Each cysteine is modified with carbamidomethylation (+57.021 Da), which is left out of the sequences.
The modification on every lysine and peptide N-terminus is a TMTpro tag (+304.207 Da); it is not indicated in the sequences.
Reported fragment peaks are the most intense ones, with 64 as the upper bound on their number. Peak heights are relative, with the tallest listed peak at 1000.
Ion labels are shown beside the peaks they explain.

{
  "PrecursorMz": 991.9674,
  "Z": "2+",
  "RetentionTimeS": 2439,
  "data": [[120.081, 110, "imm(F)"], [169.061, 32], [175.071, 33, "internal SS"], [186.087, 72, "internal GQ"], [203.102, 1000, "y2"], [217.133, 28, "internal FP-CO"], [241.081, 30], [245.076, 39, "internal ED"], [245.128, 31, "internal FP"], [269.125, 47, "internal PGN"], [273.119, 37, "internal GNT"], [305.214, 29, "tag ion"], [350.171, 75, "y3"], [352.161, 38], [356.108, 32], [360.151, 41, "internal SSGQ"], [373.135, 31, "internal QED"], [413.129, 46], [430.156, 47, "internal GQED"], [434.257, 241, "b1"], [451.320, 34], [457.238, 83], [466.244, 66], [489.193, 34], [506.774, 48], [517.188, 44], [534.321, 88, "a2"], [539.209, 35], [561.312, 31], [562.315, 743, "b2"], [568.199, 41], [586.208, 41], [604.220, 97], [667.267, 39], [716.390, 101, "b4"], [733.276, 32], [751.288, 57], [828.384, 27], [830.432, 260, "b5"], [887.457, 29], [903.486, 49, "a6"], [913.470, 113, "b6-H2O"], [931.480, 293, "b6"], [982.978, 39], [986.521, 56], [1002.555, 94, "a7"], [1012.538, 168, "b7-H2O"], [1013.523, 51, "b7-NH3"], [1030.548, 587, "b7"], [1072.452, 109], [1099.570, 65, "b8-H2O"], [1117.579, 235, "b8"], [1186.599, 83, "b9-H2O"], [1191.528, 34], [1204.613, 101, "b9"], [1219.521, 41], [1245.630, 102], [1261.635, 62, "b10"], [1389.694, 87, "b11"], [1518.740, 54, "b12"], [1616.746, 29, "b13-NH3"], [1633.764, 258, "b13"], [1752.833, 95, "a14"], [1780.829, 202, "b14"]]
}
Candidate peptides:
  EQPGNTVSSGQEDFPS [99%]
Modified residues: only the fixed ones
Monoisotopic mass: 1981.9190 Da
Intensity explained: 81%
Backbone bonds with an ion: 13 of 15
Protein: Reticulon-4 (Rtn4, Q99P72)
Precursor neutral mass: 1981.920 Da
Termini: one end was not made by the enzyme
Residues whose order the peaks leave open: P3-G4, P15-S16

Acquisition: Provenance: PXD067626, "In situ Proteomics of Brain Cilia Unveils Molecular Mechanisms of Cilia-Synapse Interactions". Sample origin: Mus musculus. The sample: extract: streptavidin-enriched biotinylated proteins; fraction: fraction 1. Digestion was done with trypsin. Method used for fragmentation: HCD.